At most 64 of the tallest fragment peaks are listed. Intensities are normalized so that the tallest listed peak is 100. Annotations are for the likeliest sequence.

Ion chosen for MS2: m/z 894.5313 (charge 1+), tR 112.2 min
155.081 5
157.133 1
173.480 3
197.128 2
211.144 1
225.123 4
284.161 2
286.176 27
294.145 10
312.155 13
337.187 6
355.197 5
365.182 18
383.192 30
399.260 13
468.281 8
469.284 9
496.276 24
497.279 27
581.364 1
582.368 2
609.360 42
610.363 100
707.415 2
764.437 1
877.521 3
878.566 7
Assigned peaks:
155.081 int. PG
197.128 a2+
211.144 int. LP
225.123 b2+
284.161 a3+
286.176 y3+
312.155 b3+
355.197 a4+
365.182 b4-H2O+
383.192 b4+
399.260 y4+
468.281 a5+
496.276 b5+
581.364 a6+
609.360 b6+
Sequence: [Gln->pyro-Glu]-QLSAILPGL
Match confidence: 0.98
Mods: cyclisation to pyroglutamate on the N-terminus
Explained intensity: 53%
Order taken from the database: Q1-L2, P7-L9

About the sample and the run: The sample was taken from Homo sapiens. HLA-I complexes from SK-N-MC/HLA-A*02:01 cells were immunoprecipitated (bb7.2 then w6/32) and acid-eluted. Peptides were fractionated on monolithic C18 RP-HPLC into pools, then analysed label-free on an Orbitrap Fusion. Sample conditions: run type: fraction series; strain: SK-N-MC expressing HLA-A*02:01; material: cells; health: Ewing sarcoma; treatment: interferon gamma; dose: 100 IU/mL; time: 24 h; extract: HLA class I peptides (bb7.2 immunoprecipitation); fraction: 1. These peptides were analyzed without prior protease digestion. Instrument used: Orbitrap Fusion. Fragmentation used: HCD.